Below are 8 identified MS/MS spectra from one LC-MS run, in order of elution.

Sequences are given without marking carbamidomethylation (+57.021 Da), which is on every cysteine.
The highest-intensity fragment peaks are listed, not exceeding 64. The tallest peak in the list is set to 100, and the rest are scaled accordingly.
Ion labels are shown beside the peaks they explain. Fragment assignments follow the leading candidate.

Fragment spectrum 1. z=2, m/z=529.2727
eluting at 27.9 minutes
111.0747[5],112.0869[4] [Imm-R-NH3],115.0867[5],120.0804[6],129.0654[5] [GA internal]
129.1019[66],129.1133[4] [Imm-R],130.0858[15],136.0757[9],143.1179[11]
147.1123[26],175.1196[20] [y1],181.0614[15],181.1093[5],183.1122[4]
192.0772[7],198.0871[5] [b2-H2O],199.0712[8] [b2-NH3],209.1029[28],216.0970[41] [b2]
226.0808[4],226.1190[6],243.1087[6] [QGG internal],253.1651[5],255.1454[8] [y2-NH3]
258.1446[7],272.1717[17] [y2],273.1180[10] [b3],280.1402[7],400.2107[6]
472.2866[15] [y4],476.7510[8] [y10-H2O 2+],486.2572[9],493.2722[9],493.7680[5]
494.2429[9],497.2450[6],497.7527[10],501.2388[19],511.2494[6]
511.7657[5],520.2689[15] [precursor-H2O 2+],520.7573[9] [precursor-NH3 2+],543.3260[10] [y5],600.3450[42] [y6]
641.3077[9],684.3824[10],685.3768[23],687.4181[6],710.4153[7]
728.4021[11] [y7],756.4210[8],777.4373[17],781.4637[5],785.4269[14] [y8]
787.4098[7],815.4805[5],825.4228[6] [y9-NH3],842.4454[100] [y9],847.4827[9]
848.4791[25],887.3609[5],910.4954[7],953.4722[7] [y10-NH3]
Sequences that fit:
  SQGGQGASLPR (secure)
Elemental formula: C42H72N16O16 | Mass error: -0.4 ppm | Backbone bonds with an ion: 8 of 10 | Neutral mass: 1056.531 Da

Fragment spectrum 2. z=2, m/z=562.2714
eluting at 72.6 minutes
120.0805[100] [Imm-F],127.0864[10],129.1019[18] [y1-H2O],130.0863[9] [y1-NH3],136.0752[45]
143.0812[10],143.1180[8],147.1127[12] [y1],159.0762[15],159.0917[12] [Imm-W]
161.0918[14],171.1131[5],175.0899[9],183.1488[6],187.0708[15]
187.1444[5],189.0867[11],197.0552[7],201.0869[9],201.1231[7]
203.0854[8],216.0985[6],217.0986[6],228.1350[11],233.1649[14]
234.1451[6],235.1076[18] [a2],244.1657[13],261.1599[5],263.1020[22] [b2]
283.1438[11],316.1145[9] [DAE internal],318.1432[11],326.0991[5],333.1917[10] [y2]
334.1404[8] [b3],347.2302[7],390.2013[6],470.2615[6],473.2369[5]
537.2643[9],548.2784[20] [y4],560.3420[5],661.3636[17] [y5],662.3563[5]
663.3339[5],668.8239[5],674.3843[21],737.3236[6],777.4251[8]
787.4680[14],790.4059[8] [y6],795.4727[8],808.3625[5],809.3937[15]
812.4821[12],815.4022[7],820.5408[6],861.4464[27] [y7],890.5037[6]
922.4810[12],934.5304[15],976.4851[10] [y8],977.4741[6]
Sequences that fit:
  FDAEISQWK (secure)
Elemental formula: C52H74N12O16 | Mass error: -5.6 ppm | Backbone bonds with an ion: 7 of 8 | Neutral mass: 1122.528 Da

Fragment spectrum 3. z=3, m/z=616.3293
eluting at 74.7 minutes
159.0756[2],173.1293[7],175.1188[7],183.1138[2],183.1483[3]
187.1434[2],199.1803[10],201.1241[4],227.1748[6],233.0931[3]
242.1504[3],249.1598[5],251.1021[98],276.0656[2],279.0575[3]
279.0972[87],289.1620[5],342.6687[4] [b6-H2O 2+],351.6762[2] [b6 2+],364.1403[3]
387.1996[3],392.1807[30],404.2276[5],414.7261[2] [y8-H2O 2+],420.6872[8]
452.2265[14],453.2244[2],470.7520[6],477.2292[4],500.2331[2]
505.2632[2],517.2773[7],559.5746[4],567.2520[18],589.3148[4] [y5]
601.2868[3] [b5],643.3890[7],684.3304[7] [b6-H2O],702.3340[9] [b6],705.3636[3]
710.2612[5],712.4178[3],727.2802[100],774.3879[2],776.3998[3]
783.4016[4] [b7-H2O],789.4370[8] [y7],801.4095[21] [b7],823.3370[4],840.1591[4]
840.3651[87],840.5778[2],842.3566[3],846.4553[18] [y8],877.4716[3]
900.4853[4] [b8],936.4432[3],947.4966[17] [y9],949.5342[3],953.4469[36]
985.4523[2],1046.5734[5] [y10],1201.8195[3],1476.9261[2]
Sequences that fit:
  KQNTETVVTGSLDDLVK (probable)
Elemental formula: C78H135N21O30 | Mass error: -1.2 ppm | Backbone bonds with an ion: 7 of 16 | Neutral mass: 1845.966 Da

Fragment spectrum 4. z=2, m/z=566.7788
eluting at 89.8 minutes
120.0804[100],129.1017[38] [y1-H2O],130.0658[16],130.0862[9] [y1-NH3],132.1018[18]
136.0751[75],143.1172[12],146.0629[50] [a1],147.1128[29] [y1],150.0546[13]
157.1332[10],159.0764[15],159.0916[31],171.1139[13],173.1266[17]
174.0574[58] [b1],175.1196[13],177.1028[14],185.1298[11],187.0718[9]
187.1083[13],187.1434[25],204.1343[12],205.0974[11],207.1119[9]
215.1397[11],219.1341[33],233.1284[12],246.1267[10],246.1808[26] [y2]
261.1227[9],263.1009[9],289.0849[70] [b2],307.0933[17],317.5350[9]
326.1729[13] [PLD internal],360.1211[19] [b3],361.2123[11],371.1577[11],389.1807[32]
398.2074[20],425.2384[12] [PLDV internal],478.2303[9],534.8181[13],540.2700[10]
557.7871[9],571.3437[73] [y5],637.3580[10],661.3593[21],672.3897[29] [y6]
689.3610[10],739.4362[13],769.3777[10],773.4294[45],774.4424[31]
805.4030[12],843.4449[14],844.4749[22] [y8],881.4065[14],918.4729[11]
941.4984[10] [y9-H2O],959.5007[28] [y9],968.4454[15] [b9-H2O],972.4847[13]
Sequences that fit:
  [Acetyl]-MDATTPLDVK (secure)
Elemental formula: C48H81N11O18S | Mass error: -4.5 ppm | Backbone bonds with an ion: 7 of 9 | Neutral mass: 1131.543 Da

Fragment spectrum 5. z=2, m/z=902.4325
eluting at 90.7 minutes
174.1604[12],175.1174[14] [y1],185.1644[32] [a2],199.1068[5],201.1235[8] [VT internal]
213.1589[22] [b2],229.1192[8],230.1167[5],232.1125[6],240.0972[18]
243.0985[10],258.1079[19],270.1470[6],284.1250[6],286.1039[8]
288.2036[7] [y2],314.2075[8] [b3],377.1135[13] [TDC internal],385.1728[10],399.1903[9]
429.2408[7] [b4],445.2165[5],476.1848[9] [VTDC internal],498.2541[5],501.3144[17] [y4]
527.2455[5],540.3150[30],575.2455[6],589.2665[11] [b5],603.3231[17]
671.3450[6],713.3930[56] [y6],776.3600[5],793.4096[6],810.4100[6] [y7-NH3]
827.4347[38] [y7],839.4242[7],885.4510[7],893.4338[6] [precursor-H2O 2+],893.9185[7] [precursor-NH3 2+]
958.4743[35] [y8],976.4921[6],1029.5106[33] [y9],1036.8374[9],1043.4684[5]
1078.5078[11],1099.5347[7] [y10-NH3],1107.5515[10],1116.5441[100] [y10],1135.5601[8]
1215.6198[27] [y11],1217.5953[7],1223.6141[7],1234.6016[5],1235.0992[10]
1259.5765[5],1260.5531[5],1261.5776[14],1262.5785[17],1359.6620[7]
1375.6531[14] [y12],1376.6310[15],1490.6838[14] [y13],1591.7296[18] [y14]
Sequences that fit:
  LVTDCVSAMNPDNVLR (secure)
Elemental formula: C74H126N22O26S2 | Mass error: -8.3 ppm | Backbone bonds with an ion: 12 of 15 | Neutral mass: 1802.850 Da

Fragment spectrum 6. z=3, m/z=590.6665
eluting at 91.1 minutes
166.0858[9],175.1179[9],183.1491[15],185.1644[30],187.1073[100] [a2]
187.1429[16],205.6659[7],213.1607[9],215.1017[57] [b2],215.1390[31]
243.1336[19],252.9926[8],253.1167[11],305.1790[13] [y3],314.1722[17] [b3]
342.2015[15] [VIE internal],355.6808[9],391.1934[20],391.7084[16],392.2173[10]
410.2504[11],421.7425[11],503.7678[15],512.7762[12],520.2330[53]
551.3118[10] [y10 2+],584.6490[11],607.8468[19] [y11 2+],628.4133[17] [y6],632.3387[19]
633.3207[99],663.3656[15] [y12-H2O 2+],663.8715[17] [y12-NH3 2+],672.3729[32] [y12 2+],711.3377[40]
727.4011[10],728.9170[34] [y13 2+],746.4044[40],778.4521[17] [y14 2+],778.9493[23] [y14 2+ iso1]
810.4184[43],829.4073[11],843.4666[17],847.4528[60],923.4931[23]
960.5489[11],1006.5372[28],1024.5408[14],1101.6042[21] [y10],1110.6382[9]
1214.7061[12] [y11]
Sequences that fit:
  DVVIEIEDTKPLLASK (probable)
Elemental formula: C79H136N18O27 | Mass error: -2.6 ppm | Backbone bonds with an ion: 7 of 15 | Neutral mass: 1768.978 Da
Apparently also in the isolation window: GPVREGDVLTLLESER, charge 3, m/z 590.64; its peaks: y1 175.1179, y3 391.1934, b4 410.2504, y4 520.2330, y5 633.3207, b7 711.3377, y6 746.4044, y7 847.4528, b9 923.4931, b10 1024.5408

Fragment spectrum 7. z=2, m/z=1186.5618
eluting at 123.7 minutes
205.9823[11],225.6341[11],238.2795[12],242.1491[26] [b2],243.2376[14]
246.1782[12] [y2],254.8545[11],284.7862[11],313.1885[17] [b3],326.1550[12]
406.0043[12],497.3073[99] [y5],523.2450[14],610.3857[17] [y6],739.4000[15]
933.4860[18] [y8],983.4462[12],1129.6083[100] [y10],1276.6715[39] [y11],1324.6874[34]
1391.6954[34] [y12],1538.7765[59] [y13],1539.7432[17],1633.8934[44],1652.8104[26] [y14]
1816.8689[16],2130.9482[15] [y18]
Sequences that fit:
  LQAEDYNFDFPVCYLPGPVK (secure)
Elemental formula: C111H158N24O32S | Mass error: -4.4 ppm | Backbone bonds with an ion: 11 of 19 | Neutral mass: 2371.109 Da

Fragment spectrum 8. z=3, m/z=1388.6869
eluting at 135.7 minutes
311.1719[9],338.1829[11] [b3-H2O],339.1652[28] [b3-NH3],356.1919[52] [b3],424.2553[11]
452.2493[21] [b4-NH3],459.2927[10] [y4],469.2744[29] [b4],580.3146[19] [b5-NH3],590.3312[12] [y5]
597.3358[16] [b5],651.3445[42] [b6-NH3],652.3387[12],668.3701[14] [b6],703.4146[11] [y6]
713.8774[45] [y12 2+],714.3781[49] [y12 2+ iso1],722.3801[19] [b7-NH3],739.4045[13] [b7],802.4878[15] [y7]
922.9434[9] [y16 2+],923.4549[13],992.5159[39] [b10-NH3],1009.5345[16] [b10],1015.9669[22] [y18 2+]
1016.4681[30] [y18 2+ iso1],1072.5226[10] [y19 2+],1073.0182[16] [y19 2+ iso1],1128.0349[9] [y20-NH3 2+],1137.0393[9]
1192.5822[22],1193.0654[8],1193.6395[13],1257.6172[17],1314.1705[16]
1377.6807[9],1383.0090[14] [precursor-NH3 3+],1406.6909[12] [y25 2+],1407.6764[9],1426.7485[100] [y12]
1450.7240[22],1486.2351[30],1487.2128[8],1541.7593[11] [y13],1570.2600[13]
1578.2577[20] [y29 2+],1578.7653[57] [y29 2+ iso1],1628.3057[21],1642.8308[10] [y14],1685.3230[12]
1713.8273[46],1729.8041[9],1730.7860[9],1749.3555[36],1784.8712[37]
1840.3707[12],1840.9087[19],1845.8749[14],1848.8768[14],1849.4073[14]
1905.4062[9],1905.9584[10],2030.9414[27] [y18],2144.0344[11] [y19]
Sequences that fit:
  QNLLQAAGNVGQASGELLQQIGESDTDPHFQDVLMQLAK (probable)
Elemental formula: C178H287N51O62S | Mass error: -4.9 ppm | Backbone bonds with an ion: 17 of 38 | Neutral mass: 4163.039 Da

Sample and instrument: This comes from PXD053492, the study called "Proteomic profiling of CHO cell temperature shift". Species: Cricetulus griseus. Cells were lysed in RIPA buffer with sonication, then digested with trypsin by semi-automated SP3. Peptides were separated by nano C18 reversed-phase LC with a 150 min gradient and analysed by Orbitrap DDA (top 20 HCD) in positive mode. Sample conditions: strain: CHO-K1 (monoclonal antibody producing); material: cells; medium: SFM-II; treatment: temperature shift to 31 °C. The sample was digested using trypsin. Acquired on Orbitrap Eclipse with HCD.